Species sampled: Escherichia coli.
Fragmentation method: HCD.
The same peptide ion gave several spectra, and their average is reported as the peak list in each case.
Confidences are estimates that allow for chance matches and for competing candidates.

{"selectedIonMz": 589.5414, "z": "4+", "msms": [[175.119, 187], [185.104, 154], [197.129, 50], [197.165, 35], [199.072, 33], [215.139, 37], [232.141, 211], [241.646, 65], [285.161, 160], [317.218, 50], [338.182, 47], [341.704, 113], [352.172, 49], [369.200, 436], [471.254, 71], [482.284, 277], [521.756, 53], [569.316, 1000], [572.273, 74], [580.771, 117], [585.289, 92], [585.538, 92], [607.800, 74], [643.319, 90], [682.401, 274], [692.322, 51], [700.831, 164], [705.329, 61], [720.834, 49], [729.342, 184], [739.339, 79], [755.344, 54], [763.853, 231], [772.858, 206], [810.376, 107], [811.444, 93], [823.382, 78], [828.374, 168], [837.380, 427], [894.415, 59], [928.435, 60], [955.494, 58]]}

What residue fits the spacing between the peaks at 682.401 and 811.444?
The residue mass of glutamate (E) is 129.043, which matches the gap of 129.043.

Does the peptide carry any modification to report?
No, nothing to report.

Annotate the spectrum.
y1+ = 175.119, y2+ = 232.141, y3+ = 369.200, y3++ = 185.104, y4+ = 482.284, y4++ = 241.646, y5+ = 569.316, y5++ = 285.161, y6+ = 682.401, y6++ = 341.704, y7+ = 811.444, y9+ = 955.494, y19+++ = 705.329, b4+ = 471.254, b8++ = 521.756, b10++ = 607.800, b11++ = 643.319, b12++ = 700.831, b13++ = 729.342, b14++ = 772.858, b15++ = 837.380, y3-NH3+ = 352.172, b12-NH3++ = 692.322, b13-NH3++ = 720.834, b14-H2O++ = 763.853, b15-H2O++ = 828.374, b17-H2O++ = 928.435, precursor-NH3++++ = 585.289, int. SLH = 338.182, precursor-NH3++++ M+1 = 585.538

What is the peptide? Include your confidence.
- KLNDDRHYTAADGSEISLHGR (99%)

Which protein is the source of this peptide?
Malate synthase G (glcB, P37330), residues 312 to 332.

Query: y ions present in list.
y1, y2, y3, y4, y5, y6, y7, y9 and y19.

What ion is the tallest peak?
m/z: 569.316 | Ion: y5+ | Description: the last 5 residues (SLHGR), charge 1+

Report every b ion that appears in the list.
b4, b8, b10, b11, b12, b13, b14 and b15.